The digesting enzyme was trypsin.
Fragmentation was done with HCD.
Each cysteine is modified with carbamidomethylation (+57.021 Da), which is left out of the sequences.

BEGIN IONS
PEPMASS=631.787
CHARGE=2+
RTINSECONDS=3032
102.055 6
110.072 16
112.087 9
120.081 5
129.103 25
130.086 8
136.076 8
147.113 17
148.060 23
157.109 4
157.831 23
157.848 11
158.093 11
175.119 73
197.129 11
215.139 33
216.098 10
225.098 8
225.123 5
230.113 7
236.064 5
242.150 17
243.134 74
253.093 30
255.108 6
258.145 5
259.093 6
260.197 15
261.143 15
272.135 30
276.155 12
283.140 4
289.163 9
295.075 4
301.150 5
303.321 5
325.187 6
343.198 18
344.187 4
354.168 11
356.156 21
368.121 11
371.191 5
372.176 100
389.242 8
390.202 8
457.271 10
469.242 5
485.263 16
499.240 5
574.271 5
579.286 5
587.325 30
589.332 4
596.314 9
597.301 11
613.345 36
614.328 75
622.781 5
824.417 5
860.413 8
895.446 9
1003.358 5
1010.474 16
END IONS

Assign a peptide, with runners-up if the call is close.
#1 DHDANFSSELK: firm

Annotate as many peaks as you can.
y1 = 147.11 | y2 = 260.20 | y3 = 389.24 | y7 = 824.42 | y8 = 895.45 | y9 = 1010.47 | y10^2+ = 574.27 | b2 = 253.09 | b3 = 368.12 | b9 = 1003.36 | y1-H2O = 129.10 | y1-NH3 = 130.09 | a2 = 225.10 | prec-H2O^2+ = 622.78 | imm. E = 102.06 | imm. H = 110.07 | imm. F = 120.08